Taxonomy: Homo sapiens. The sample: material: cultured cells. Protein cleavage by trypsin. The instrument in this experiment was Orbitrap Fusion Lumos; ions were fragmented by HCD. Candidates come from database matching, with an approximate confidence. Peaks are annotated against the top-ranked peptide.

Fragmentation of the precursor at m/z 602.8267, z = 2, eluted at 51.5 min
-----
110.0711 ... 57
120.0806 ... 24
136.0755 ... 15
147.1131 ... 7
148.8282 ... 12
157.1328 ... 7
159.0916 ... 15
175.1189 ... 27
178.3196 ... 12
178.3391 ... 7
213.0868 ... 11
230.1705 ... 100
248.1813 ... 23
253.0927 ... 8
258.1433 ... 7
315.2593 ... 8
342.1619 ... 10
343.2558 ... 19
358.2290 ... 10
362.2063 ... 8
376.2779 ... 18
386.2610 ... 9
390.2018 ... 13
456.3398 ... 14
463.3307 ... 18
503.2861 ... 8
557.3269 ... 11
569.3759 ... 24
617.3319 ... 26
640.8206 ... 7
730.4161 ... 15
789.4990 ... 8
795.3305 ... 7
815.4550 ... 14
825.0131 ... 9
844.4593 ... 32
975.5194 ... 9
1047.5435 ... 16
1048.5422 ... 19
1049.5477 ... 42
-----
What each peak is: 175.1189 (y1), 815.4550 (y6), 390.2018 (b1), 503.2861 (b2), 617.3319 (b3), 730.4161 (b4), 844.4593 (b5), 362.2063 (a1), 159.0916 (W immonium), 230.1705 (tag ion)
Candidate sequences:
#1 (tmt)-C(cam)ININWR | high, 99%
Elemental formula: C50[13C]4H86N15[15N]O13S
Precursor mass error: +0.2 ppm
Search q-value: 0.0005
Protein: Prolow-density lipoprotein receptor-related protein 1 (LRP1, Q07954)
Organism: Homo sapiens
Observed mass: 1203.639 Da
Residues whose order the peaks leave open: none